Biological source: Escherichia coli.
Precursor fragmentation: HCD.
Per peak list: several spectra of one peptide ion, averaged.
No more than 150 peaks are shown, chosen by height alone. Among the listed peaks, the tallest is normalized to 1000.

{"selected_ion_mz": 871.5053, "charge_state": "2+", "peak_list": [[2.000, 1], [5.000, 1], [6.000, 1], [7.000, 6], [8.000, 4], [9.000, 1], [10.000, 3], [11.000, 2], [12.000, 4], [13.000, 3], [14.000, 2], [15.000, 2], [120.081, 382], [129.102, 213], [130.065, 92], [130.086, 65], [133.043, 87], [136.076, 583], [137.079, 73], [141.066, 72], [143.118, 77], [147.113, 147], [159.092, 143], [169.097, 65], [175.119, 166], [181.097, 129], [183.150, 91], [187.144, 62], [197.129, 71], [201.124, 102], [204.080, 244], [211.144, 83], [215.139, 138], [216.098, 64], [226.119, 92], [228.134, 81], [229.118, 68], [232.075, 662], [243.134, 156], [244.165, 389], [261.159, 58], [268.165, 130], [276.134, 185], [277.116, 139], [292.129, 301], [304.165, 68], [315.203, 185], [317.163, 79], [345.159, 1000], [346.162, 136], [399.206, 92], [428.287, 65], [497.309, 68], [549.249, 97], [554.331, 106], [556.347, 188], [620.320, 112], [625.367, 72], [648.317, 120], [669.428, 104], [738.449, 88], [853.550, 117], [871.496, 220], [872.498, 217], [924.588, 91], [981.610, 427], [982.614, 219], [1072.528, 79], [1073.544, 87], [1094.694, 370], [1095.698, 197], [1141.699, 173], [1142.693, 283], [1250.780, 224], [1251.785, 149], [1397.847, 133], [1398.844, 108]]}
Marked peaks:
120.081,immonium F
129.102,y1-H2O+
130.086,y1-NH3+
133.043,a1+
147.113,y1+
169.097,AP internal
204.080,a2+
232.075,b2+
244.165,y2+
261.159,LF internal
304.165,FGV internal
315.203,y3+
317.163,a3+
345.159,b3+
346.162,b3+ iso1
428.287,y4+
549.249,b5+
556.347,y6+
620.320,a6+
648.317,b6+
669.428,y7+
853.550,y9+
871.496,precursor++
924.588,y10+
981.610,y11+
982.614,y11+ iso1
1094.694,y12+
1095.698,y12+ iso1
1250.780,y14+
1251.785,y14+ iso1
1397.847,y15+
1398.844,y15+ iso1
Leading candidate: C(cam)ALFGVLGAALIGAIAPK
Confidence in the match: 0.99
Other candidates: nothing close
Molecular formula: C81H136N20O20S
Theoretical neutral mass: 1740.9960 Da
Share of listed intensity explained: 60%
Bonds covered: 14 of 17
Protein: Disulfide bond formation protein B (dsbB, P0A6M2)
Organism: Escherichia coli